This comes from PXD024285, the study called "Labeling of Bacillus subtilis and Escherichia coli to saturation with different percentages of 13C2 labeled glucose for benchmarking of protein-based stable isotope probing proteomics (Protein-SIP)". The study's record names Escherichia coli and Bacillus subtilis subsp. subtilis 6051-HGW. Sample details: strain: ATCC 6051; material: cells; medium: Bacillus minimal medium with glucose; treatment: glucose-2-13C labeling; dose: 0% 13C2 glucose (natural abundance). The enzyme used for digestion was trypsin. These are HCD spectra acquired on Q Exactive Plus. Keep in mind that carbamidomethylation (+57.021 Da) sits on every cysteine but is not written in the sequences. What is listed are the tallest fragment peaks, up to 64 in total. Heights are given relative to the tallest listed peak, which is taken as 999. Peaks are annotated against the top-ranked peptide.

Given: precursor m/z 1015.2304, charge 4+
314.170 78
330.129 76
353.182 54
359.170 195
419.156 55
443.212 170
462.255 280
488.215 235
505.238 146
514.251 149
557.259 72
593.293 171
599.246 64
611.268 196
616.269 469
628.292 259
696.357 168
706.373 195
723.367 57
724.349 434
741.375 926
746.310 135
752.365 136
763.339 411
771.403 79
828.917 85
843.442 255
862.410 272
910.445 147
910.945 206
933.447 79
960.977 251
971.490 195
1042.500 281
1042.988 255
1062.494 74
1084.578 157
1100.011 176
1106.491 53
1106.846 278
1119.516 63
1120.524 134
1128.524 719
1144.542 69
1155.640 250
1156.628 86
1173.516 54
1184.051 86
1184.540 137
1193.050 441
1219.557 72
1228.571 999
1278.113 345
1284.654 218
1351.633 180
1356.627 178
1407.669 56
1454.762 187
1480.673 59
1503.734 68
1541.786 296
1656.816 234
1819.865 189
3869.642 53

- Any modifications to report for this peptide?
  No.

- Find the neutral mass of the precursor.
  4056.892 Da, from (m/z − 1.00728) × 4.

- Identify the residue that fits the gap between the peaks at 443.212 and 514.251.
  The match is alanine (A): gap 71.039, residue mass 71.037.

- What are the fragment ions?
  - y4, 462.255
- y5, 593.293
- y6, 706.373
- y7, 843.442
- y8, 971.490
- y9, 1084.578
- y11, 1284.654
- y13, 1454.762
- y14, 1541.786
- y14(2+), 771.403
- y15, 1656.816
- y15(2+), 828.917
- y16, 1819.865
- y16(2+), 910.445
- y17(2+), 960.977
- y18(2+), 1042.500
- y19(2+), 1100.011
- y20(2+), 1128.524
- y21(2+), 1193.050
- y23(2+), 1278.113
- y24(2+), 1351.633
- b3, 314.170
- b4, 443.212
- b5, 514.251
- b6, 628.292
- b7, 741.375
- b11, 1228.571
- b12, 1356.627
- y20-H2O(2+), 1119.516
- y21-H2O(2+), 1184.051
- y21-NH3(2+), 1184.540
- y22-H2O(2+), 1219.557
- b6-NH3, 611.268
- b7-H2O, 723.367
- b7-NH3, 724.349
- internal EEA, 330.129
- internal PFN, 359.170
- internal PFNE, 488.215
- internal PFNEQ, 616.269
- internal PFNEQF, 763.339
- y16(2+) iso1, 910.945

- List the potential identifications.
  ALEEANLPFNEQFVAEGDYTYDSGLEALQHLMSLDK 99%

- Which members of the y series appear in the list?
  y4, y5, y6, y7, y8, y9, y11, y13, y14, y15, y16, y17, y18, y19, y20, y21, y23 and y24.

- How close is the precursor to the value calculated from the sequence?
  Compared with the calculated m/z (1015.2307), the error amounts to -0.3 ppm.

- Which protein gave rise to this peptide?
  Catabolite control protein A (ccpA, P25144, Bacillus subtilis), residues 204 to 239.

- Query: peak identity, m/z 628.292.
  Identity of m/z 628.292: b6 - the first 6 residues (ALEEAN), charge 1+.